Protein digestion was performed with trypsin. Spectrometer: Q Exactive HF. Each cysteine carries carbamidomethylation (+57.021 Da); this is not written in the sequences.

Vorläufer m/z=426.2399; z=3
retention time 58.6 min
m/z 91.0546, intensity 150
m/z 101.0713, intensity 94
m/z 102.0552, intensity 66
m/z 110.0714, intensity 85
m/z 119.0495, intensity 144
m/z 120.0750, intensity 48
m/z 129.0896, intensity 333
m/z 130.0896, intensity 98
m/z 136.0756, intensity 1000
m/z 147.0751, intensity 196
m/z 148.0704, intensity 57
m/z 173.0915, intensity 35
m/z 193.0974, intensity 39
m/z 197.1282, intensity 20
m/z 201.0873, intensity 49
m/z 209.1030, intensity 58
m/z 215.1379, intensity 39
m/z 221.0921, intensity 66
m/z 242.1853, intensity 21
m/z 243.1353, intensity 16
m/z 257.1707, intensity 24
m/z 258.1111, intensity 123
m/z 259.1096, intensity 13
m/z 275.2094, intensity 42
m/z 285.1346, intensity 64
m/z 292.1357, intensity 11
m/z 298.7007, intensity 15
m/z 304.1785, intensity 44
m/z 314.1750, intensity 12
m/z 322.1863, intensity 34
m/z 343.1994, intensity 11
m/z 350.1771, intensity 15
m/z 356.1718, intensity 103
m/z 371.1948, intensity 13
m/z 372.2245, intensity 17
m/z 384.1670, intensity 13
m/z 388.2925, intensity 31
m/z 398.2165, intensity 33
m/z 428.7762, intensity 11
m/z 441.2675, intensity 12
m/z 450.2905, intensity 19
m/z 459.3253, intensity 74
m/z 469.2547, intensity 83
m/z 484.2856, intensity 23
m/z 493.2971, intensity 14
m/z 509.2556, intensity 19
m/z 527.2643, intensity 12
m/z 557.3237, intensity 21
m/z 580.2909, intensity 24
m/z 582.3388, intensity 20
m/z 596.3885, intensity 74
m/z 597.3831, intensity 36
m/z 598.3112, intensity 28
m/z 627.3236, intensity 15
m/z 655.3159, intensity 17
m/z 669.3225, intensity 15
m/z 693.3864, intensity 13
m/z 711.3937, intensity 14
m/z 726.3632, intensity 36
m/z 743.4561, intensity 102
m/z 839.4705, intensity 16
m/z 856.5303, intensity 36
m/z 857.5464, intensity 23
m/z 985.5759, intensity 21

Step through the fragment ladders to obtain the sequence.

The precursor appears at m/z 426.2399 with charge 3+; its neutral mass is 1275.698 Da.

From the C-terminus, the y series, with water plus one proton (19.018) as its origin:
y2 275.2094: +256.1916 = perhaps K + K
y3 388.2925: +113.0831 = L/I
y4 459.3253: +71.0328 = A
y5 596.3885: +137.0632 = H
y6 743.4561: +147.0676 = F
y7 856.5303: +113.0742 = L/I
y8 985.5759: +129.0456 = E
From the last y ion to the intact peptide (MH+): 291.13 = a mass that would fit Q + Y

Partial sequence: <gap 291.13>ELFHAL<gap 256.1916>. Any L could be I.

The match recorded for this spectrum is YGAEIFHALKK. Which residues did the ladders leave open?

291.13 = YGA (calculated 291.122)
256.1916 = KK (calculated 256.190)
Its calculated mass is 1275.698 Da, and the precursor gives 1275.698.

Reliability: 0.99
Fragment matches: immonium E (102.06); immonium H (110.07); immonium Y (136.08); AE-CO internal (173.09); a_2 (193.10); AE internal (201.09); HA internal (209.10); EI-CO internal (215.14); b_2 (221.09); LK internal (242.19); EI internal (243.14); y_2 (275.21); FH internal (285.13); y_5^2 (298.70); HAL internal (322.19); FHA internal (356.17); GAEI internal (371.19); y_6^2 (372.22); y_3 (388.29); IFH internal (398.22); y_7^2 (428.78); y_4 (459.33); IFHA internal (469.25); y_8-H2O^2 (484.29); y_8^2 (493.30); EIFH internal (527.26); y_10^2 (557.32); y_5 (596.39); y_6 (743.46); y_7 (856.53); y_8 (985.58)